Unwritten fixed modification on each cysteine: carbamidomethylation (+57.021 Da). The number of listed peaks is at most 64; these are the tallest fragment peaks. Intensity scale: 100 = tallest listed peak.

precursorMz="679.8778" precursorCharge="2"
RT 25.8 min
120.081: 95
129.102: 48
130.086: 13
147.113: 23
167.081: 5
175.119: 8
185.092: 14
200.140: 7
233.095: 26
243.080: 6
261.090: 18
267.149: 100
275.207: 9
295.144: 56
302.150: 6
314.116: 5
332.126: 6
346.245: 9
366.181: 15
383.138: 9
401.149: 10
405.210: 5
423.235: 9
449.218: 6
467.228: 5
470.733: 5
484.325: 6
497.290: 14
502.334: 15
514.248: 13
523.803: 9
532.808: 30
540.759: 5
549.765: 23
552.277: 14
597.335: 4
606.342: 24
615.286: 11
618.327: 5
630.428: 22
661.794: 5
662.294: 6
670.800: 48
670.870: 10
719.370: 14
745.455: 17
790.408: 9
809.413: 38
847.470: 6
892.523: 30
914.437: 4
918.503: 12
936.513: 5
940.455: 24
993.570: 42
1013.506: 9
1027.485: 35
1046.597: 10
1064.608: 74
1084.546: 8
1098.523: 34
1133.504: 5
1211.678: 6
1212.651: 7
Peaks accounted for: {"120.081": "immonium F", "129.102": "y1-H2O+", "130.086": "y1-NH3+", "147.113": "y1+", "200.140": "internal AK", "267.149": "a2+", "275.207": "y2+", "295.144": "b2+", "346.245": "y3+", "366.181": "b3+", "449.218": "b4-H2O+", "467.228": "b4+", "497.290": "y9++", "502.334": "y5+", "523.803": "y10-H2O++", "532.808": "y10++", "597.335": "y11-H2O++", "606.342": "y11++", "630.428": "y6+", "670.870": "parent-H2O++", "745.455": "y7+", "892.523": "y8+", "914.437": "b8+", "993.570": "y9+", "1013.506": "b9+", "1046.597": "y10-H2O+", "1064.608": "y10+", "1084.546": "b10+", "1211.678": "y11+", "1212.651": "b11+"}
Proposed peptide: FFATFDKGVAKK
Estimated confidence: 99%
Elemental formula: C66H99N15O16
Calculated monoisotopic mass: 1357.7394 Da
Matched intensity: 62%
Bonds covered: 11 of 11
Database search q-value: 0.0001
Source protein: Calsequestrin-2 (CASQ2, O14958)
Residues: 195-206
Protein's organism: Homo sapiens
Residues the ladder does not order: none
Further peaks fit a co-eluting peptide: EMASMKEEFTR [z=2] - y1+ 175.119, b2+ 261.090, b3+ 332.126, y3+ 423.235, y4+ 552.277, y6+ 809.413, y7+ 940.455, y8+ 1027.485, y9+ 1098.523

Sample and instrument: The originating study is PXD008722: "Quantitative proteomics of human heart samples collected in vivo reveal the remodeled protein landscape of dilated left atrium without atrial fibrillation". The sample analysed here came from Homo sapiens. Experimental condition: material: right atrium biopsy; clinical group: mitral valve regurgitation; fraction: 7. Digestion protease: trypsin. Fragment spectra were generated by HCD and measured on Q Exactive.